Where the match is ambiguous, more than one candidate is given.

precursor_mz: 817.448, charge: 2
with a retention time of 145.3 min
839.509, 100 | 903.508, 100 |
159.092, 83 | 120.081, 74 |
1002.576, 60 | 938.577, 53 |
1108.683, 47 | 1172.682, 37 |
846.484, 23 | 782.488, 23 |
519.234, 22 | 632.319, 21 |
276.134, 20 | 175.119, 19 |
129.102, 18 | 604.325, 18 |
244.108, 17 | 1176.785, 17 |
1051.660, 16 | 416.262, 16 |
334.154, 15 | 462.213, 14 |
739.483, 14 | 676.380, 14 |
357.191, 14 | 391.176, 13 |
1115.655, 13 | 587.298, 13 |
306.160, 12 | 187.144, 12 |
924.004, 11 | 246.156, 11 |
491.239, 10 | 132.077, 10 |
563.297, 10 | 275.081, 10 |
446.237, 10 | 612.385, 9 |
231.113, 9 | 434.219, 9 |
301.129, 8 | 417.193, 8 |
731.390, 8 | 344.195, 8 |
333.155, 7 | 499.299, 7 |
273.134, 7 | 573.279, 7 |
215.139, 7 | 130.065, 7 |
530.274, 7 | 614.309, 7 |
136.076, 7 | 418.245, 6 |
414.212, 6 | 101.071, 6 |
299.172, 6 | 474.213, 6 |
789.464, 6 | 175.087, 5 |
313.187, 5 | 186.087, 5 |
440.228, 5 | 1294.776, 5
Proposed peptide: GAFWGLVGGLLM[Oxidation]GLAR
Estimated probability: 99%
PTMs: oxidation on M12
Elemental formula: C76H120N20O18S
Calculated mass: 1632.8810 Da
Share of listed intensity explained: 79%
Bond coverage: 12 of 15
From protein: Sodium/glucose cotransporter 2 (Slc5a2, Q923I7)
Organism: Mus musculus
Peak identities:
839.509, 100 <y9-CH4SO> | 903.508, 100 <y9> |
159.092, 83 <imm W> | 120.081, 74 <imm F> |
1002.576, 60 <y10> | 938.577, 53 <y10-CH4SO> |
1108.683, 47 <y12-CH4SO> | 1172.682, 37 <y12> |
846.484, 23 <y8> | 782.488, 23 <y8-CH4SO> |
519.234, 22 <b5> | 632.319, 21 <b6> |
276.134, 20 <b3> | 175.119, 19 <y1> |
129.102, 18 <none> | 604.325, 18 <a6> |
244.108, 17 <int WG> | 1176.785, 17 <none> |
1051.660, 16 <y11-CH4SO> | 416.262, 16 <y4> |
334.154, 15 <int FW> | 462.213, 14 <b4> |
739.483, 14 <none> | 676.380, 14 <y6> |
357.191, 14 <int WGL> | 391.176, 13 <int FWG> |
1115.655, 13 <y11> | 587.298, 13 <none> |
306.160, 12 <int FW-CO> | 187.144, 12 <none> |
924.004, 11 <none> | 246.156, 11 <y2> |
491.239, 10 <a5> | 132.077, 10 <none> |
563.297, 10 <y5> | 275.081, 10 <none> |
446.237, 10 <none> | 612.385, 9 <y6-CH4SO> |
231.113, 9 <none> | 434.219, 9 <a4> |
301.129, 8 <none> | 417.193, 8 <none> |
731.390, 8 <b7> | 344.195, 8 <none> |
333.155, 7 <none> | 499.299, 7 <y5-CH4SO> |
273.134, 7 <none> | 573.279, 7 <none> |
215.139, 7 <none> | 130.065, 7 <none> |
530.274, 7 <none> | 614.309, 7 <b6-H2O> |
136.076, 7 <none> | 418.245, 6 <none> |
414.212, 6 <none> | 101.071, 6 <a2> |
299.172, 6 <none> | 474.213, 6 <none> |
789.464, 6 <y7> | 175.087, 5 <none> |
313.187, 5 <none> | 186.087, 5 <none> |
440.228, 5 <none> | 1294.776, 5 <none>

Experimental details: The sample comes from Mus musculus. The sample: genotype: wild type; material: kidney; extract: integral membrane fraction (carbonate-extracted); time: adult. Cleaved with trypsin.